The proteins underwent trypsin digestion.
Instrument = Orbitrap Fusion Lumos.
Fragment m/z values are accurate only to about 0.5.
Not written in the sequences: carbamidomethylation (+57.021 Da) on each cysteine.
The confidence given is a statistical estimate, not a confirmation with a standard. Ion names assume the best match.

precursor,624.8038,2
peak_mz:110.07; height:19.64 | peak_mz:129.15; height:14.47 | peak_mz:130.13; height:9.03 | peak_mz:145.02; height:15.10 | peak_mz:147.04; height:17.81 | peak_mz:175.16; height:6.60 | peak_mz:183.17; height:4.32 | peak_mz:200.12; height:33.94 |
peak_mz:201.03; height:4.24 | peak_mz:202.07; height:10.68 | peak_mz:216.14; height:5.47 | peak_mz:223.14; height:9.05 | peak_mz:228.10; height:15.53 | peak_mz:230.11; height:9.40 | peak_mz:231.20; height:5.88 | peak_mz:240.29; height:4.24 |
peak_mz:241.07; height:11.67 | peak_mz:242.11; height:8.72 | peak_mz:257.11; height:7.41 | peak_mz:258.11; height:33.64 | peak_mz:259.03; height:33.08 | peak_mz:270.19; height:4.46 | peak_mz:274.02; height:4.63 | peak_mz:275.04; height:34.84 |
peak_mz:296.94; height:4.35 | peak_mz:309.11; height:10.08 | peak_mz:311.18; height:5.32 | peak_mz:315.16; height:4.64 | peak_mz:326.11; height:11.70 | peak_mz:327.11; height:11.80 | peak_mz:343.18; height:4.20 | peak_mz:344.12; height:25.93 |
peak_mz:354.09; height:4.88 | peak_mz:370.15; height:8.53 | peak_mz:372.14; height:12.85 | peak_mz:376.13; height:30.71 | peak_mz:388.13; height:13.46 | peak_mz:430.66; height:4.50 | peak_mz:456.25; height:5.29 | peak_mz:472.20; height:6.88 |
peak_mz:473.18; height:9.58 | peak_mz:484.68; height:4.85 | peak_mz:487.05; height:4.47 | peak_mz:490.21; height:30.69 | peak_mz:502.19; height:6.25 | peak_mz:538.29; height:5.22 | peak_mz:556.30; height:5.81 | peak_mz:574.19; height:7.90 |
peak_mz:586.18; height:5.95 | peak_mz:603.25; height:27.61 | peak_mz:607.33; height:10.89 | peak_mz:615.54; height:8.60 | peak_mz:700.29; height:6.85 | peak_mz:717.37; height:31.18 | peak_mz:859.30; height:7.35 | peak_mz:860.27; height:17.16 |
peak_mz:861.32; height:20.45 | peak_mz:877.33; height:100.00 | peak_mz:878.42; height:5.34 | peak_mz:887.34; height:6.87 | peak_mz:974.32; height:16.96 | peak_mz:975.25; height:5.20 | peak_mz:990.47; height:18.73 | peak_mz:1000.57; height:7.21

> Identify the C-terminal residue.
K = lysine.

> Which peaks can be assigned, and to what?
mz,ion
147.04,y(1) +K
275.04,y(2) +Q
376.13,y(3) +T
490.21,y(4) +N
603.25,y(5) +L
717.37,y(6) +N
877.33,y(7) +C
990.47,y(8) +I
145.02,b(2) +GS
372.14,b(4) +NI
974.32,b(9)
257.11,y(2)-H2O
258.11,y(2)-NH3
472.20,y(4)-H2O
473.18,y(4)-NH3
586.18,y(5)-NH3
700.29,y(6)-NH3
859.30,y(7)-H2O
860.27,y(7)-NH3
241.07,b(3)-H2O
354.09,b(4)-H2O
344.12,a(4)
615.54,precursor-H2O^2
878.42,y(7) M+1
975.25,b(9) M+1

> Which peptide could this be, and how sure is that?
GSNICNLNTQK, confident

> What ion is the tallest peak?
m/z 877.33: y(7), the last 7 residues (CNLNTQK), charge 1+.

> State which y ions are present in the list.
y1, y2, y3, y4, y5, y6, y7 and y8.

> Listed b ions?
b2, b4 and b9.

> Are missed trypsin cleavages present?
Zero missed sites.